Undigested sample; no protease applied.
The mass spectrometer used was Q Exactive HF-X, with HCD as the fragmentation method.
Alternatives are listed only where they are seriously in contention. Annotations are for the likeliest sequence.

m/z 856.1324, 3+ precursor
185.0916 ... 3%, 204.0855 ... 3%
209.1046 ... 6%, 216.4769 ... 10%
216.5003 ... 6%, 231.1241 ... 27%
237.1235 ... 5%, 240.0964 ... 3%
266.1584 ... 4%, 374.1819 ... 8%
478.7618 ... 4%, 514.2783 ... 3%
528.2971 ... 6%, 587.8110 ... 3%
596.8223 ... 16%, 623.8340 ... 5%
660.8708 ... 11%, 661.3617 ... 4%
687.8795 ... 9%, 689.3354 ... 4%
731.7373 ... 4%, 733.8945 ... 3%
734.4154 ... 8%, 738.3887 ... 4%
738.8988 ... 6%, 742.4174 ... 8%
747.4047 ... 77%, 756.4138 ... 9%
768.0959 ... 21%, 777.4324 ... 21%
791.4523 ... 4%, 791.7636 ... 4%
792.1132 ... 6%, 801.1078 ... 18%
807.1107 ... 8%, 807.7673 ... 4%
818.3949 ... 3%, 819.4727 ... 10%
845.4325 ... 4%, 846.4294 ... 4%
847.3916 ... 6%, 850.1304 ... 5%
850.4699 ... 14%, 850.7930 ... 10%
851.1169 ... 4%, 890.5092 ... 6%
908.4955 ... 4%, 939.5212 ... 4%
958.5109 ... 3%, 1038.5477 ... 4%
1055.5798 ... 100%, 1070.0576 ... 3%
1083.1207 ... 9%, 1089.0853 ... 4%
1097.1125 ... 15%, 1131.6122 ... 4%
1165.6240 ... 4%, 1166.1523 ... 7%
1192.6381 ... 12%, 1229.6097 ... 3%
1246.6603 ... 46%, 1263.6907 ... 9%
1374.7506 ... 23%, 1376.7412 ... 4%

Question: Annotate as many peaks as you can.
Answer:
237.1235  y(2) +AF
374.1819  y(3) +H
689.3354  y(6) +PFA
845.4325  y(7) +R
958.5109  y(8) +I
1055.5798  y(9) +P
528.2971  y(9) 2+
1192.6381  y(10) +H
596.8223  y(10) 2+
660.8708  y(11) 2+ +K
185.0916  b(2) +SP
1131.6122  b(9)
1246.6603  b(10) +D
623.8340  b(10) 2+
1374.7506  b(11) +K
687.8795  b(11) 2+
756.4138  b(12) 2+ +H
939.5212  b(15) 2+ +PIR
1097.1125  b(18) 2+ +PFA
1165.6240  b(19) 2+ +H
1038.5477  y(9)-NH3
747.4047  b(12)-H2O 2+
850.1304  precursor-H2O 3+
850.4699  precursor-NH3 3+
209.1046  int AH

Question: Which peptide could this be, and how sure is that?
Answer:
- SPVKRTYLWDKHPIRPFAHAF [99%]

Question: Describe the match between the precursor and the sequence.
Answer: Calculation gives m/z 856.1325, hence an error of -0.1 ppm.